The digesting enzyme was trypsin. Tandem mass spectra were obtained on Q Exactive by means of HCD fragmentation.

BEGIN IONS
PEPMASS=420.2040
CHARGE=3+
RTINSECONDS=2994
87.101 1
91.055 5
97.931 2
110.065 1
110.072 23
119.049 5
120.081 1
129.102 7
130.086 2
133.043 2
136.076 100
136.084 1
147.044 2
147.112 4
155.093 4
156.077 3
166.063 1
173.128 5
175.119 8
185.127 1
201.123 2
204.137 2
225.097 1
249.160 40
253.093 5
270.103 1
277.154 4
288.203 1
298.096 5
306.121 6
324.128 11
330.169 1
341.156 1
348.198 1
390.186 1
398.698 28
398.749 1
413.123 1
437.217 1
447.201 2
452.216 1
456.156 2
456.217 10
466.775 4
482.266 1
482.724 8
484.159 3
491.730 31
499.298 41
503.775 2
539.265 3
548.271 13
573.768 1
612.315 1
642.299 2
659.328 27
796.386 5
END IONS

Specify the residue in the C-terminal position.
R, arginine.

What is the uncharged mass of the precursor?
With 1.00728 as the proton mass, (m/z − 1.00728) × 3 = 1257.590 Da.

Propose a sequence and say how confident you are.
YIADHC(+57.02)PNLR (99%)

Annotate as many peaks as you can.
| m/z | ion |
|---|---|
| 136.076 | immonium Y |
| 499.298 | y4 |
| 249.160 | a2 |
| 491.730 | y8(2+) |
| 398.698 | y6(2+) |
| 659.328 | y5 |
| 110.072 | immonium H |
| 548.271 | y9(2+) |
| 324.128 | int. ADH |
| 456.217 | y7(2+) |
| 175.119 | y1 |
| 482.724 | y8-18(2+) |
| 298.096 | int. HC(+57.02) |
| 253.093 | int. DH |
| 796.386 | y6 |
| 277.154 | b2 |
| 484.159 | int. ADHC(+57.02) |
| 539.265 | y9-18(2+) |
| 642.299 | y5-17 |
| 133.043 | immonium C(cam) |
| 447.201 | y7-18(2+) |
| 225.097 | int. DH-28 |
| 482.266 | y4-17 |
| 413.123 | int. DHC(+57.02) |
| 270.103 | int. HC(+57.02)-28 |
| 390.186 | y6-17(2+) |
| 330.169 | y5(2+) |
| 288.203 | y2 |
| 185.127 | int. IA |
| 437.217 | int. IADH |

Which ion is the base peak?
That's immonium Y at m/z 136.076, in other words the immonium ion of tyrosine.